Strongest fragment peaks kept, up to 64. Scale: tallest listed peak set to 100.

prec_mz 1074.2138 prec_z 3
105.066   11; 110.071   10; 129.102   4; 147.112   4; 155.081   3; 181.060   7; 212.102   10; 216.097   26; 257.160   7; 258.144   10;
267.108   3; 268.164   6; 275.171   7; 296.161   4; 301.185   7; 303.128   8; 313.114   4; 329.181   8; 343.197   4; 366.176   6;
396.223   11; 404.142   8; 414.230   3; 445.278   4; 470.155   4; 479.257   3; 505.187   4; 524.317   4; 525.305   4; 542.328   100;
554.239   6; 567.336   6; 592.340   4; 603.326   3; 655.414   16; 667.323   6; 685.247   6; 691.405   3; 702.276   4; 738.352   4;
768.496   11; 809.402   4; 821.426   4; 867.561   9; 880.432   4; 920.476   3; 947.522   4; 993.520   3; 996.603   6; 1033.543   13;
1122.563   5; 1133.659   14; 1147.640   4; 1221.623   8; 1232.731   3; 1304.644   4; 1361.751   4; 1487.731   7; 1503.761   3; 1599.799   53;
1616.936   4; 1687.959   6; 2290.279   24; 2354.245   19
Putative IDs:
  SQSSNDTFPTAM[+15.9949]HIAAAIEVHEVLLPGLQK, probability 98%
Mods: oxidation on M12
Molecular formula: C141H226N38O46S
Calculated mass: 3219.6234 Da
Backbone bonds with an ion: 14 of 29
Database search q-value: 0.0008
Precursor neutral mass: 3219.620 Da
Stretches of unproven order: S1-Q2, S4-I14, A16-E19, G27-L28
Fragment assignments:
mz,ion
110.071,imm H
129.102,y1-H2O
147.112,y1
155.081,internal PG
216.097,b2
257.160,y2-H2O
258.144,y2-NH3
267.108,internal HE
268.164,internal LPG
275.171,y2
303.128,b3
366.176,internal EVH
396.223,internal PGLQ
404.142,internal SSND
445.278,y4
479.257,internal IEVH
525.305,y5-NH3
542.328,y5
554.239,internal PTAM[+15.9949]H
567.336,y10^2
655.414,y6
667.323,internal PTAM[+15.9949]HI
702.276,b7-H2O
768.496,y7
867.561,y8
996.603,y9
1133.659,y10
1232.731,y11
1616.936,y15
1687.959,y16
2290.279,y22-CH4SO

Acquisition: The protein sample was treated with trypsin for digestion. These spectra were measured on Orbitrap Fusion Lumos.